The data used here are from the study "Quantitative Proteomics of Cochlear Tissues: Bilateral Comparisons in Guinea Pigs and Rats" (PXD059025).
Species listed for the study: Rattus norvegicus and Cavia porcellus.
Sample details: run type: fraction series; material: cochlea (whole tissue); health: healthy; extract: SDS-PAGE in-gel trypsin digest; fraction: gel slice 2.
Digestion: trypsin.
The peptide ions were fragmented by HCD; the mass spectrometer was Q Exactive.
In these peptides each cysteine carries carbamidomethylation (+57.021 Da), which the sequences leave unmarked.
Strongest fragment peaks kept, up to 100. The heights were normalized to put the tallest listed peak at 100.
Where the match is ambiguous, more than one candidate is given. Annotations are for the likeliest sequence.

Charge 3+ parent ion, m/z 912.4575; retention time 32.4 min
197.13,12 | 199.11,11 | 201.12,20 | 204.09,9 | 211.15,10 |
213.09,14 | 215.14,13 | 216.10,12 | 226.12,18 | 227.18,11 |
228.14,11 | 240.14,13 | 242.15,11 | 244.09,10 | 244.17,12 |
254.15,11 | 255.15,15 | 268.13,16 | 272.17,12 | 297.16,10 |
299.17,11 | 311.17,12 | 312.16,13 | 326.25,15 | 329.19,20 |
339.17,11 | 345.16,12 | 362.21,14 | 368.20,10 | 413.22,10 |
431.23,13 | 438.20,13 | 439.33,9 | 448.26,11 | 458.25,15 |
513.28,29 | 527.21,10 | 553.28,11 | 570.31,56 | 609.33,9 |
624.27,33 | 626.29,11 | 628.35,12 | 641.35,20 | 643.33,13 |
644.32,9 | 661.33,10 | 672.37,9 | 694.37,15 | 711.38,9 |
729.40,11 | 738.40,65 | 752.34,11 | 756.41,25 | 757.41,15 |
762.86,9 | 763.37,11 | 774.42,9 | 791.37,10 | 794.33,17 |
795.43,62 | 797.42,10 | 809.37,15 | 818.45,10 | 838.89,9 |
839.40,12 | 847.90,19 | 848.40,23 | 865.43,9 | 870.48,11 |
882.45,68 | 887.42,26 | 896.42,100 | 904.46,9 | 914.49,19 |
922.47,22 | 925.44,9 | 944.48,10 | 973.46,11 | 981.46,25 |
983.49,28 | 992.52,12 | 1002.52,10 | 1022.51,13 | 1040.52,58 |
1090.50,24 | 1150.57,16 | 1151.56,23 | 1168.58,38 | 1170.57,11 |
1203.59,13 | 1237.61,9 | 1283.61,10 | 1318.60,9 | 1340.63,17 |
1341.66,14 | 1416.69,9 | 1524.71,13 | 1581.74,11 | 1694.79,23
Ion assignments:
y2 +PR: 272.17
y3 +G: 329.19
y5 +PS: 513.28
y6 +G: 570.31
y7 +A: 641.35
y8 +P: 738.40
y9 +G: 795.43
y10 +S: 882.45
y11 +T: 983.49
y12 +G: 1040.52
y13 +Q: 1168.58
y14 +D: 1283.61
y15 +G: 1340.63
y17 +PS: 1524.71
y17(2+): 762.86
y18 +G: 1581.74
y18(2+): 791.37
y19 +P[Oxidation]: 1694.79
y19(2+): 847.90
y20(2+) +P: 896.42
y22(2+) +P[Oxidation]G: 981.46
b7: 661.33
b8 +L: 774.42
b10 +P[Oxidation]G: 944.48
y2-17: 255.15
y3-17: 312.16
y6-17: 553.28
y10-17: 865.43
y12-18: 1022.51
y13-18: 1150.57
y13-17: 1151.56
y19-18(2+): 838.89
y20-18(2+): 887.42
b4-18: 345.16
b5-18: 458.25
b7-18: 643.33
b7-17: 644.32
b8-18: 756.41
b8-17: 757.41
int DQ-28: 216.10
int GPA: 226.12
int LQ: 242.15
int DQ: 244.09
int P[Oxidation]GP: 268.13
int GLQ: 299.17
int PSGP: 339.17
int P[Oxidation]GPP[Oxidation]G: 438.20
int P[Oxidation]GPSGD: 527.21
y17(2+) iso1: 763.37
y19-18(2+) iso1: 839.40
y19(2+) iso1: 848.40
Top hit: GFTGLQGLP[Oxidation]GPP[Oxidation]GPSGDQGTSGPAGPSGPR (0.75)
Observed mass: 2734.351 Da